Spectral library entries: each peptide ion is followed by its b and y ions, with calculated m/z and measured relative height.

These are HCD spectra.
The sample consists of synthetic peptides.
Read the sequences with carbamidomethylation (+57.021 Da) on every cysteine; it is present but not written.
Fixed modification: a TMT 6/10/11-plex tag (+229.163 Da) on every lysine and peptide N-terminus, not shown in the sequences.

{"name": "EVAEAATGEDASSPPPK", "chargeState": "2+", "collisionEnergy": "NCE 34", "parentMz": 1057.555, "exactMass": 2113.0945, "mz_array": [359.213, 376.276, 458.281, 473.328, 529.318, 570.381, 658.361, 667.434, 729.398, 754.466, 800.435, 841.498, 901.483, 912.535, 958.504, 1027.562, 1087.547, 1156.605, 1202.574, 1213.626, 1273.611, 1314.674, 1360.643, 1385.711, 1447.675, 1456.748], "intensity_array": [17, 11, 17, 20, 13, 34, 25, 100, 22, 10, 22, 5, 11, 10, 3, 4, 7, 1, 12, 4, 5, 3, 5, 3, 9, 3], "ann": ["b1", "y1", "b2", "y2", "b3", "y3", "b4", "y4", "b5", "y5", "b6", "y6", "b7", "y7", "b8", "y8", "b9", "y9", "b10", "y10", "b11", "y11", "b12", "y12", "b13", "y13"]}

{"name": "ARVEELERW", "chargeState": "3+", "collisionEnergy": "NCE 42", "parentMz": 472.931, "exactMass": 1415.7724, "mz_array": [205.097, 229.158, 301.207, 343.213, 361.198, 407.735, 464.277, 490.241, 528.798, 603.325, 685.419, 732.367, 814.462, 861.410, 927.546, 960.479, 1056.589], "intensity_array": [18, 32, 27, 36, 26, 100, 32, 25, 51, 41, 5, 29, 20, 27, 10, 18, 9], "ann": ["y1", "b2++", "b1", "b4++", "y2", "b5++", "b6++", "y3", "b7++", "y4", "b4", "y5", "b5", "y6", "b6", "y7", "b7"]}

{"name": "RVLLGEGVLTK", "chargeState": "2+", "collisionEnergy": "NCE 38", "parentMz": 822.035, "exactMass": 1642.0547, "mz_array": [376.276, 386.271, 477.323, 477.800, 485.340, 527.335, 583.877, 590.407, 598.424, 689.476, 711.508, 746.497, 768.529, 875.540, 897.572, 932.561, 954.593, 1045.646, 1053.662, 1158.729, 1166.746, 1257.798, 1267.794], "intensity_array": [100, 63, 56, 7, 10, 8, 6, 37, 11, 7, 9, 42, 4, 9, 37, 32, 12, 21, 11, 14, 12, 16, 10], "ann": ["y1", "b1", "y2", "b7++", "b2", "b8++", "b9++", "y3", "b3", "y4", "b4", "y5", "b5", "y6", "b6", "y7", "b7", "y8", "b8", "y9", "b9", "y10", "b10"]}

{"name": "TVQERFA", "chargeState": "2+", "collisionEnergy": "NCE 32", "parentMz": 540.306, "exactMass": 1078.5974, "mz_array": [237.123, 331.218, 393.224, 422.248, 430.286, 495.782, 558.345, 650.326, 687.387, 749.394], "intensity_array": [29, 18, 29, 100, 35, 18, 41, 12, 35, 12], "ann": ["y2", "b1", "y3", "b5++", "b2", "b6++", "b3", "y5", "b4", "y6"]}

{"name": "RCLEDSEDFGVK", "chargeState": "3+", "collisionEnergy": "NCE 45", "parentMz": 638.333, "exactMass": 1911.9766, "mz_array": [193.639, 273.655, 330.197, 376.276, 386.271, 394.718, 452.231, 475.344, 495.747, 532.366, 560.269, 617.782, 659.386, 679.434, 788.429, 794.461, 903.456, 990.488, 1119.530, 1234.557], "intensity_array": [11, 16, 4, 100, 17, 21, 88, 21, 8, 57, 12, 30, 4, 21, 9, 7, 27, 3, 6, 12], "ann": ["b1++", "b2++", "b3++", "y1", "b1", "b4++", "b5++", "y2", "b6++", "y3", "b7++", "b8++", "b3", "y4", "b4", "y5", "b5", "b6", "b7", "b8"]}